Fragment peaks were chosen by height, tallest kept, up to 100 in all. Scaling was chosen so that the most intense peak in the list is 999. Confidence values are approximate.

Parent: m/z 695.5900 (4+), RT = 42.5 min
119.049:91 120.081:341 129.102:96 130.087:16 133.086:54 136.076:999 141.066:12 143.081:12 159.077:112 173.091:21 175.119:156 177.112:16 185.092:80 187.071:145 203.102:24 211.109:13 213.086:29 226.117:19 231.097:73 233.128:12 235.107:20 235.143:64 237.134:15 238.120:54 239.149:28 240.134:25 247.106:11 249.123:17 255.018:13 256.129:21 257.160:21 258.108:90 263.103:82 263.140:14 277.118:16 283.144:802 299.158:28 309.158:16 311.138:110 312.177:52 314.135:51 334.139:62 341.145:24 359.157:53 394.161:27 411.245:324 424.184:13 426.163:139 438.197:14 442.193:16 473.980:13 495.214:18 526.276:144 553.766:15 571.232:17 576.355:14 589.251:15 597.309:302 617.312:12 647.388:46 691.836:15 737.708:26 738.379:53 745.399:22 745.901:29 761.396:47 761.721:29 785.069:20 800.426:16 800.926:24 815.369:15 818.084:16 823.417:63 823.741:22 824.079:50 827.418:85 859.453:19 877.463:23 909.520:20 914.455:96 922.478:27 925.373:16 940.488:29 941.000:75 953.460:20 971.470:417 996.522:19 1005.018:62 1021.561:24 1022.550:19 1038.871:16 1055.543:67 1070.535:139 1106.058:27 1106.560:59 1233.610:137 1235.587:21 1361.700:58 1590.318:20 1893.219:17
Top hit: [+42.0106]-KKFPEDGSAPYGARYVGSMVADVHR - strong, 90%
Monoisotopic mass: 2778.3548 Da
Share of listed intensity explained: 52%
Protein's organism: Homo sapiens
Neutral mass: 2778.331 Da
Residues whose order the peaks leave open: K1-D6, G7-R14, M19-V20
Peak identities: {"120.081": "imm(F)", "136.076": "imm(Y)", "141.066": "internal SA-H2O", "159.077": "internal SA", "175.119": "y_1", "187.071": "internal AD", "237.134": "internal VH", "238.120": "internal SAP-H2O", "256.129": "internal SAP", "263.140": "b_6+++", "299.158": "y_5++", "312.177": "y_2", "411.245": "y_3", "526.276": "y_4", "597.309": "y_5", "617.312": "y_11++", "823.417": "b_23+++", "827.418": "y_7", "914.455": "y_8", "953.460": "y_9-H2O", "971.470": "y_9", "1070.535": "y_10", "1233.610": "y_11"}

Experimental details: The origin of the sample is Homo sapiens. Proteins were digested with trypsin. Precursor fragmentation: HCD.